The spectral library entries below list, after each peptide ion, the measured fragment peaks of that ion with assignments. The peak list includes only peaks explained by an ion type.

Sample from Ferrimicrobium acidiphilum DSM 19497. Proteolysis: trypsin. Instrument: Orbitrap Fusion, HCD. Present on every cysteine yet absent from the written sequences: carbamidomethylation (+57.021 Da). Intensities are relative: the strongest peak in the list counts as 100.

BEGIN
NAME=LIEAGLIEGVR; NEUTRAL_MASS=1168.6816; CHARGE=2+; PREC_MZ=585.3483
peak_mz	I	ion
943.52	100	y9
199.18	45	a2
814.48	34	y8
743.44	34	y7
227.18	20	b2
573.34	16	y5
460.25	11	y4
356.22	7	b3
925.51	6	y9-H2O
686.42	6	y6
331.21	5	y3
1056.60	5	y10
371.19	3	internal-IEAG
484.28	3	b5
175.12	2	y1
427.25	2	b4
243.13	2	internal-IE
597.36	2	b6
466.27	2	b5-H2O
456.28	1	a5
355.23	1	internal-AGLI
314.17	1	internal-IEA
END
Estimated confidence: near certain, 99%

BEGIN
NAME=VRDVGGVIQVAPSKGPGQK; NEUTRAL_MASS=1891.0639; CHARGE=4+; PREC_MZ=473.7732
peak_mz	I	ion
683.38	100	b7
584.32	52	b6
540.30	49	y11-NH3²⁺
399.73	44	y8²⁺
798.45	39	y8
655.39	32	a7
539.80	24	y11-H2O²⁺
435.25	23	y9²⁺
869.48	23	y9
548.81	18	y11²⁺
484.78	17	y10²⁺
796.47	17	b8
605.35	15	y12²⁺
486.27	12	y5
242.15	11	internal-IQ
968.55	10	y10
701.39	9	y7
924.53	7	b9
200.14	6	internal-QV-CO
768.47	6	a8
228.13	5	internal-QV
614.36	4	y6
299.17	4	y6-NH3²⁺
587.83	4	b12-NH3²⁺
527.29	4	b5
429.24	3	y4
313.19	3	internal-PSK
341.22	3	internal-VIQ
404.24	3	y12³⁺ iso1
403.90	3	y12³⁺
556.32	3	a6
391.22	2	y8-NH3²⁺
390.72	2	y8-H2O²⁺
371.20	2	b3
171.11	2	internal-VA
342.20	2	b7²⁺
470.27	2	b4
398.74	2	b8²⁺
780.43	2	y8-H2O
781.43	2	y8-NH3
351.20	2	y7²⁺
442.28	1	a4
462.77	1	b9²⁺
851.47	1	y9-H2O
666.36	1	b7-NH3
END
Estimated confidence: near certain, 99%